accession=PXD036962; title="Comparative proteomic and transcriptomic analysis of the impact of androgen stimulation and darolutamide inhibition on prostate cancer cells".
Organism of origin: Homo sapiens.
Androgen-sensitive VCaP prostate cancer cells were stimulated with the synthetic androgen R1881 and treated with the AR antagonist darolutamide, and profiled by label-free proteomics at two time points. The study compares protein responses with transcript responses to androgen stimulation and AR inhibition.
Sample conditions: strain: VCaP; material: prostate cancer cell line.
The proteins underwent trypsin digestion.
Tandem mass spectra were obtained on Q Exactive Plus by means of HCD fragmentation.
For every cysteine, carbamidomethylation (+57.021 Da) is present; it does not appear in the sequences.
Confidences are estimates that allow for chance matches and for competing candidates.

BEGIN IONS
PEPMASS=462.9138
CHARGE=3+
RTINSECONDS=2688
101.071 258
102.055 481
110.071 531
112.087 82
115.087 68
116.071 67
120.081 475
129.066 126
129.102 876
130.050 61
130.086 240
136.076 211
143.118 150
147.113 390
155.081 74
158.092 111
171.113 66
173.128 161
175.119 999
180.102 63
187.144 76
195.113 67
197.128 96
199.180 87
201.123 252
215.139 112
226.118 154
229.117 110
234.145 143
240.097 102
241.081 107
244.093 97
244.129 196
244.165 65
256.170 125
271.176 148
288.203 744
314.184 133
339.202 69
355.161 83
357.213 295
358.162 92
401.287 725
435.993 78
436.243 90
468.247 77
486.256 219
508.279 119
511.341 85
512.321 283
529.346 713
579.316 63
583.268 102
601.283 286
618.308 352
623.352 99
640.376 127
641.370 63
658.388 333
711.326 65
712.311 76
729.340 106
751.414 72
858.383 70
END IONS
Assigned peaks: [(175.119, "y1 +R"), (288.203, "y2 +L"), (401.287, "y3 +L"), (529.346, "y4 +Q"), (658.388, "y5 +E"), (244.129, "b2 +KD"), (357.213, "b3 +L"), (486.256, "b4 +E"), (601.283, "b5 +D"), (729.340, "b6 +Q"), (858.383, "b7 +E"), (158.092, "y1-NH3"), (271.176, "y2-NH3"), (512.321, "y4-NH3"), (640.376, "y5-H2O"), (226.118, "b2-H2O"), (339.202, "b3-H2O"), (468.247, "b4-H2O"), (583.268, "b5-H2O"), (711.326, "b6-H2O"), (712.311, "b6-NH3"), (201.123, "internal DL-CO"), (229.117, "internal DL"), (244.093, "internal DQ"), (358.162, "internal DLE"), (101.071, "imm(Q)"), (102.055, "imm(E)"), (112.087, "imm(R-NH3)")]
First choice: KDLEDQEQLLR
Estimated probability: 0.99
Elemental formula: C58H99N17O22
Theoretical neutral mass: 1385.7151 Da
Precursor mass error: +3.2 ppm
Bond coverage: 9 of 10
From protein: DNA polymerase delta catalytic subunit (POLD1, P28340)
Residues: 1087-1097
Residues whose order the peaks leave open: K1-D2